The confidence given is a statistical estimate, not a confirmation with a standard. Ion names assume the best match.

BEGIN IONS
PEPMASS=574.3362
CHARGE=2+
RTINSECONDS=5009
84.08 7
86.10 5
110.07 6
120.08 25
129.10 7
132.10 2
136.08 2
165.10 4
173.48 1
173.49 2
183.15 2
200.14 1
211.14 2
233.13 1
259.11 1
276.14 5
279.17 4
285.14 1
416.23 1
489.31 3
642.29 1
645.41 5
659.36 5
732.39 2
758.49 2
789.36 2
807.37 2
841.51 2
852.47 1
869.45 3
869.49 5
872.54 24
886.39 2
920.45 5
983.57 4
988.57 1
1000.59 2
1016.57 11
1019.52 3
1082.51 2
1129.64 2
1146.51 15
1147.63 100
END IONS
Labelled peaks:
132.10	y1
279.17	y2
489.31	y4
645.41	y5
758.49	y6
872.54	y7
1000.59	y8
276.14	b2
659.36	b5
869.49	b7
1016.57	b8
983.57	y8-NH3
259.11	b2-NH3
852.47	b7-NH3
841.51	a7
988.57	a8
86.10	L/I immonium
120.08	F immonium
Plausible peptides:
  FQNIRPLFI, probability 99%
Mods: none
Molecular formula: C56H86N14O12
Monoisotopic mass: 1146.6550 Da
Precursor mass error: +2.5 ppm
Intensity explained: 38%
Bond coverage: 7 of 8
Protein: GTP-binding protein 4 (GTPBP4, Q9BZE4)
Order not fixed by the main ion series: P6-L7
Probable co-eluting peptide: KVLDFEHFL, charge 2, m/z 574.31; its peaks: y3 416.23, b6 732.39, y6 807.37, b7 869.45, y7 920.45, y8 1019.52

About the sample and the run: The biological material was derived from Homo sapiens. Recorded for this sample: run type: fraction series; strain: SK-N-MC expressing HLA-A*02:01; material: cells; health: Ewing sarcoma; treatment: untreated; extract: HLA class I peptides (bb7.2 immunoprecipitation); fraction: 5. The experiment did not involve protease digestion of the sample. Instrument | Orbitrap Fusion.